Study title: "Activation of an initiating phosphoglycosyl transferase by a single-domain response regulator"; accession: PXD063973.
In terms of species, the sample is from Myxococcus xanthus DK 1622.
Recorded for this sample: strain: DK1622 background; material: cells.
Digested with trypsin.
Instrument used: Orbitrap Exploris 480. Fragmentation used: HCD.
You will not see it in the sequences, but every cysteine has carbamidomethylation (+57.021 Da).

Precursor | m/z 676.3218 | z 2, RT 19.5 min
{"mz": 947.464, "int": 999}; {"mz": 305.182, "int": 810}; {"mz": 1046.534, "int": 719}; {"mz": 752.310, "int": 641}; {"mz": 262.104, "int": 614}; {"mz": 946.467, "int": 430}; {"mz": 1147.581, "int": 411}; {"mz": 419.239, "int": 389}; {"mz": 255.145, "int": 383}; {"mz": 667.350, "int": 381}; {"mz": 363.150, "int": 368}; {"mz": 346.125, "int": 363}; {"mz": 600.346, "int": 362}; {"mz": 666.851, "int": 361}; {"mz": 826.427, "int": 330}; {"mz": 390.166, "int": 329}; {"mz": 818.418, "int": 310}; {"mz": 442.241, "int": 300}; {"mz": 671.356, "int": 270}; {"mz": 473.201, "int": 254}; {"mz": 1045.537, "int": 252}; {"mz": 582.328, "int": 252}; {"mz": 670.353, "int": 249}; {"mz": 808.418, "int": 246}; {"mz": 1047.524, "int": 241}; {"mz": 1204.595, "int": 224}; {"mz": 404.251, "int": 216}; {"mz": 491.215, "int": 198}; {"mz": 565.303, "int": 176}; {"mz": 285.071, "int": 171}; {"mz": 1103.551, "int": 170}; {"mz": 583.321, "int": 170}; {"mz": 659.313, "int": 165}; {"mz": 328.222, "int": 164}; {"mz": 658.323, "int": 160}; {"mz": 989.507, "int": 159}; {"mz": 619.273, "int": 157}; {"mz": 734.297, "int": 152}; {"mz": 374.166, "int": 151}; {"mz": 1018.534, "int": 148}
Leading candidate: LLTTGNPEYTQD - fairly high
Theoretical neutral mass: 1350.6303 Da | Precursor mass error: -0.9 ppm | Explained intensity: 35% | Protein match: Biotin synthase (bioB, Q1DCV9) | Residues: 317-328 | Organism: Myxococcus xanthus | Precursor neutral mass: 1350.629 Da | Cleavage: one end was not made by the enzyme
Fragment matches:
{"mz": 947.464, "int": 999} = unassigned; {"mz": 305.182, "int": 810} = unassigned; {"mz": 1046.534, "int": 719} = unassigned; {"mz": 752.310, "int": 641} = y6; {"mz": 262.104, "int": 614} = y2; {"mz": 946.467, "int": 430} = unassigned; {"mz": 1147.581, "int": 411} = unassigned; {"mz": 419.239, "int": 389} = unassigned; {"mz": 255.145, "int": 383} = unassigned; {"mz": 667.350, "int": 381} = unassigned; {"mz": 363.150, "int": 368} = y3; {"mz": 346.125, "int": 363} = y3-NH3; {"mz": 600.346, "int": 362} = b6; {"mz": 666.851, "int": 361} = unassigned; {"mz": 826.427, "int": 330} = b8; {"mz": 390.166, "int": 329} = int. PEY; {"mz": 818.418, "int": 310} = unassigned; {"mz": 442.241, "int": 300} = unassigned; {"mz": 671.356, "int": 270} = unassigned; {"mz": 473.201, "int": 254} = unassigned; {"mz": 1045.537, "int": 252} = unassigned; {"mz": 582.328, "int": 252} = b6-H2O; {"mz": 670.353, "int": 249} = unassigned; {"mz": 808.418, "int": 246} = b8-H2O; {"mz": 1047.524, "int": 241} = unassigned; {"mz": 1204.595, "int": 224} = unassigned; {"mz": 404.251, "int": 216} = unassigned; {"mz": 491.215, "int": 198} = int. PEYT; {"mz": 565.303, "int": 176} = unassigned; {"mz": 285.071, "int": 171} = unassigned; {"mz": 1103.551, "int": 170} = unassigned; {"mz": 583.321, "int": 170} = unassigned; {"mz": 659.313, "int": 165} = unassigned; {"mz": 328.222, "int": 164} = b3; {"mz": 658.323, "int": 160} = unassigned; {"mz": 989.507, "int": 159} = b9; {"mz": 619.273, "int": 157} = int. PEYTQ; {"mz": 734.297, "int": 152} = y6-H2O; {"mz": 374.166, "int": 151} = int. TTGN; {"mz": 1018.534, "int": 148} = unassigned